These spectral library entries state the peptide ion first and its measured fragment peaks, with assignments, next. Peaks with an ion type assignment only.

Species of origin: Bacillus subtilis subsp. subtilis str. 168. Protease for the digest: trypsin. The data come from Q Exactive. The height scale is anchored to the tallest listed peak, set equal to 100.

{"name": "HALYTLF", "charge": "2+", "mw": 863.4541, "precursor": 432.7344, "m_z": [110.072,120.081,136.076,166.086,181.108,209.104,279.172,284.646,304.177,322.188,457.257,485.253,558.301,568.288,586.299,681.376], "ab": [23.1,100.0,10.0,67.8,7.6,42.7,3.3,1.4,13.7,21.3,3.9,5.5,1.3,23.9,6.7,1.2], "ion": ["imm H","imm F","imm Y","y1","a2","b2","y2","b5-H2O 2+","b3-H2O","b3","a4","b4","a5","b5-H2O","b5","b6-H2O"]}
Confidence: 95%